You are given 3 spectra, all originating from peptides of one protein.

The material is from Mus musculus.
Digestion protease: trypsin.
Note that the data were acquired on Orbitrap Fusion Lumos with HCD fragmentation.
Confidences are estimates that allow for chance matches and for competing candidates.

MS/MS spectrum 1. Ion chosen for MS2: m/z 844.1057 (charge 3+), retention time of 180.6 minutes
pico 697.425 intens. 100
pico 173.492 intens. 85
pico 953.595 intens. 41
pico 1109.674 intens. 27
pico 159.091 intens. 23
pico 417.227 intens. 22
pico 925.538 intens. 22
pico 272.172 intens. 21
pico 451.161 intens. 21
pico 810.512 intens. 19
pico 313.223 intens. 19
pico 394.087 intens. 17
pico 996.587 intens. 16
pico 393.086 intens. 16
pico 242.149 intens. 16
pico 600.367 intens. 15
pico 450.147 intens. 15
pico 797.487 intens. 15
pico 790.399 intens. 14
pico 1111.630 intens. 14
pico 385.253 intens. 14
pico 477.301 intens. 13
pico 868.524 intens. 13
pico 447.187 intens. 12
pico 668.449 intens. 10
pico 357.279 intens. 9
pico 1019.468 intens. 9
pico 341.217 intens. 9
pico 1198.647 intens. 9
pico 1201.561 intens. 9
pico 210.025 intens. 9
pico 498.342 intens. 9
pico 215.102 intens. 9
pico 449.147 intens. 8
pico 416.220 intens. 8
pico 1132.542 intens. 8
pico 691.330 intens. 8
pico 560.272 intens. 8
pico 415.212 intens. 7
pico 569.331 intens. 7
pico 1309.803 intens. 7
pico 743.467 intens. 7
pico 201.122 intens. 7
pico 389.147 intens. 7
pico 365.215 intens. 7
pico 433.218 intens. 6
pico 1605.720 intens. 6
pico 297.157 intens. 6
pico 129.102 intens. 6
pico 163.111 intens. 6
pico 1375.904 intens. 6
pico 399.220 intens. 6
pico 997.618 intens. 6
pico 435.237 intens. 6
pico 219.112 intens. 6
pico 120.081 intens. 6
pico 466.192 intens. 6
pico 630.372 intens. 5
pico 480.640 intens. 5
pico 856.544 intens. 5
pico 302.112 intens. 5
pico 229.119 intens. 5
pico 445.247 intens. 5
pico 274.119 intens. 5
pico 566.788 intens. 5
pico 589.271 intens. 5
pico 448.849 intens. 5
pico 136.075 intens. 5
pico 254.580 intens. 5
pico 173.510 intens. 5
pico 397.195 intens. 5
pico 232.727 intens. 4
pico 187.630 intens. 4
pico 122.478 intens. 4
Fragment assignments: imm F 120.081, y1-H2O 129.102, imm W 159.091, b2 219.112, internal SWD 389.147, y6 600.367, b6 691.330, y7 697.425, b7 790.399, y8 810.512, y9 925.538, b9 1019.468, y10 1111.630, b10 1132.542, y11 1198.647, b11-H2O 1201.561
Top hit: FALQC(cam)AVDNISLSWDLPPGLSVK
Confidence: 99%
Lower-ranked matches: none close

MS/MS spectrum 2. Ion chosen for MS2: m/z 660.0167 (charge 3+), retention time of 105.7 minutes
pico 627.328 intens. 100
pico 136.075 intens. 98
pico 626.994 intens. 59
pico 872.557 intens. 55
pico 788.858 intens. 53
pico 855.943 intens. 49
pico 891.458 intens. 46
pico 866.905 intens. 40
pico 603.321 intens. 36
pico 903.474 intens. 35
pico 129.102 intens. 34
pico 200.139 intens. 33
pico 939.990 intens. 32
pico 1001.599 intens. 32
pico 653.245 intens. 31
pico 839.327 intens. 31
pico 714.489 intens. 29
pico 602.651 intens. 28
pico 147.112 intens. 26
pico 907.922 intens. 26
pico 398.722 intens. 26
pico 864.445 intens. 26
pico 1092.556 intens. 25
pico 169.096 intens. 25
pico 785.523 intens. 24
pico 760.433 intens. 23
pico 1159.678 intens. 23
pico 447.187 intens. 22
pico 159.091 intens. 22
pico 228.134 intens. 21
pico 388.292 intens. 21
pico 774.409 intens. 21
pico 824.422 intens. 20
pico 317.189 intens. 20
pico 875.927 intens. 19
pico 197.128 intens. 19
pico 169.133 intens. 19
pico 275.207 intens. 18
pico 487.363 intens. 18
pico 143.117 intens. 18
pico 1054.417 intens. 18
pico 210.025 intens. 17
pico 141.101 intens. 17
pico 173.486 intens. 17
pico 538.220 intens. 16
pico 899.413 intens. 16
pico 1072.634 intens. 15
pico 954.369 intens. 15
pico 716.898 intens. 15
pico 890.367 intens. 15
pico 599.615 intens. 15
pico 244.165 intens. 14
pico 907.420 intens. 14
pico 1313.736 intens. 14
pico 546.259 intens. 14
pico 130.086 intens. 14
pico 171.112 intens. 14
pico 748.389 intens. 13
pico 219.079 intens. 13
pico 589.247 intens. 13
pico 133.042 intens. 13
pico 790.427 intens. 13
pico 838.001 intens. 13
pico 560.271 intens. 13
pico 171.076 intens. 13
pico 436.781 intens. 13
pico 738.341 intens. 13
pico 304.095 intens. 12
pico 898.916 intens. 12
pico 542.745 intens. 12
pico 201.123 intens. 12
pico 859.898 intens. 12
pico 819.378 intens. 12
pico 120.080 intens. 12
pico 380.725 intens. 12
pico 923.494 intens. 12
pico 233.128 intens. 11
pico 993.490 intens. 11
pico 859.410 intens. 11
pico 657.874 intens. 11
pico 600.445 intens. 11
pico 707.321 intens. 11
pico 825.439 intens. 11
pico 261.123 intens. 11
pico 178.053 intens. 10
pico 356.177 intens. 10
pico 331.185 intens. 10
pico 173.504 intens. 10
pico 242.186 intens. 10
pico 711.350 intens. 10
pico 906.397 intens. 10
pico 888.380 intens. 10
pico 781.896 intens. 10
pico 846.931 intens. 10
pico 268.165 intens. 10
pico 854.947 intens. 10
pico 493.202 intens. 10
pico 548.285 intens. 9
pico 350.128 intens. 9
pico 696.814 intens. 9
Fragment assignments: y1-H2O 129.102, y1-NH3 130.086, imm C(cam) 133.042, imm Y 136.075, y1 147.112, a2 169.133, b2 197.128, b3 268.165, y2 275.207, y3 388.292, y8++ 436.781, internal PAYD 447.187, y4 487.363, b5 546.259, internal PAYDL 560.271, y5 600.445, y17+++ 626.994, y17+++ 13C 627.328, y6 714.489, y13++ 716.898, y14++ 774.409, y7 785.523, b7 819.378, y15-H2O++ 846.931, y15++ 855.943, y8 872.557, b8-H2O 888.380, y16++ 891.458, b8 906.397, y17++ 939.990, y9 1001.599, y10 1072.634, y11 1159.678
Top hit: VPAYDLC(cam)SAESANLVLKK
Confidence: 99%
Lower-ranked matches: none close
Likely interfering peptide: YPIEHGIITNWDDM(ox)EK, charge 3, m/z 659.64; its peaks: b2 261.123, y4 538.220, y5 653.245, y6 839.327, b8 923.494, y8 1054.417

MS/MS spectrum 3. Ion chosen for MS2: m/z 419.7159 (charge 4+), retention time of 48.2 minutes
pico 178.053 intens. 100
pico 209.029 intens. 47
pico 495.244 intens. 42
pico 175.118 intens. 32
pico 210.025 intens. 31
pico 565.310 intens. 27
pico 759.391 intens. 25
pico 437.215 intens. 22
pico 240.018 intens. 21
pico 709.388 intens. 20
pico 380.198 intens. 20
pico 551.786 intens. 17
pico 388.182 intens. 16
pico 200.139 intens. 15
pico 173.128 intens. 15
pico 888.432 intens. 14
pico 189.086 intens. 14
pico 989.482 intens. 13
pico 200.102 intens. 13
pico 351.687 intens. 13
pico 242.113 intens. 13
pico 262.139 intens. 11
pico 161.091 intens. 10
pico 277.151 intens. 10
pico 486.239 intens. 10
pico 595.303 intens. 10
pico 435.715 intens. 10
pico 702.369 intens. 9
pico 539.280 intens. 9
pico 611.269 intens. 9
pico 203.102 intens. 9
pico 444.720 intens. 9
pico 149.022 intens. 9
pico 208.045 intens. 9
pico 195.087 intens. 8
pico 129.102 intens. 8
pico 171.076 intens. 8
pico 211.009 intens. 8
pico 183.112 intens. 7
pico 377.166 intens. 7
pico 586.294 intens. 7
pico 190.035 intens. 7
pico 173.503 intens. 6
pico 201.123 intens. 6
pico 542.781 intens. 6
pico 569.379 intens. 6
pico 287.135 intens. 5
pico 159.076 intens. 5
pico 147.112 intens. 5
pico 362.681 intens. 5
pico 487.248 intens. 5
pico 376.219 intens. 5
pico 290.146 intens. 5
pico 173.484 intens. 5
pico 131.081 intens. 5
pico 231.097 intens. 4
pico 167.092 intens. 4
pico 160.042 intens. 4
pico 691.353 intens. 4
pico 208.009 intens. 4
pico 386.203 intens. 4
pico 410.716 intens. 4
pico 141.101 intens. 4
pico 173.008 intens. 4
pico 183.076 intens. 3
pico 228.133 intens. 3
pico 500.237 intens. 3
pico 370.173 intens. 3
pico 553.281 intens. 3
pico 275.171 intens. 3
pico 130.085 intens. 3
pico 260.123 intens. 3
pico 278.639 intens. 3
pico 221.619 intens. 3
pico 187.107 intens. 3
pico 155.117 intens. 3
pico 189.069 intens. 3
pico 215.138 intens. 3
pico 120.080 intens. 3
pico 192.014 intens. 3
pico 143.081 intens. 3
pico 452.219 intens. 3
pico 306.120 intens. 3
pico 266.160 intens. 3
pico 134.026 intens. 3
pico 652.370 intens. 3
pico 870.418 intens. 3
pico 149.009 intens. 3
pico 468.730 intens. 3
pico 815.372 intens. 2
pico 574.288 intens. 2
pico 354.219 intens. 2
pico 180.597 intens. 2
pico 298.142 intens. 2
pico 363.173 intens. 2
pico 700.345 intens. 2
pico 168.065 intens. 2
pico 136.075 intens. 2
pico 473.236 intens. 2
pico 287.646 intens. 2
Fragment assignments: imm F 120.080, internal SA-CO 131.081, internal SA 159.076, a2 161.091, internal GH-CO 167.092, b2-H2O 171.076, internal SL-CO 173.128, y1 175.118, internal SL-H2O 183.112, internal VS 187.107, b2 189.086, internal GH 195.087, internal AQ 200.102, internal QV-CO 200.139, internal SL 201.123, internal TE-CO 203.102, internal LT 215.138, internal QV 228.133, internal TE 231.097, b3-H2O 242.113, b3 260.123, internal HK 266.160, internal SAQ 287.135, y2 290.146, y5++ 351.687, b4-H2O 370.173, y6++ 380.198, internal SAQV 386.203, b4 388.182, y7-H2O++ 435.715, y3 437.215, y7++ 444.720, y8-H2O++ 486.239, b5 487.248, y8++ 495.244, y9-H2O++ 542.781, y9++ 551.786, y4 565.310, b6 574.288, y10-H2O++ 586.294, y10++ 595.303, y5 702.369, y6 759.391, y7-H2O 870.418, y7 888.432, y8 989.482
Top hit: TSAQVSLTEGHKFDR
Confidence: 99%
Lower-ranked matches: none close

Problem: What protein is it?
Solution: von Willebrand factor A domain-containing protein 5A (Vwa5a, Q99KC8).

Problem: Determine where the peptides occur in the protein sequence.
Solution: TSAQVSLTEGHKFDR (212-226), FALQCAVDNISLSWDLPPGLSVK (460-482), VPAYDLCSAESANLVLKK (639-656).

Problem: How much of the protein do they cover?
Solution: 56 out of 793 residues (7%).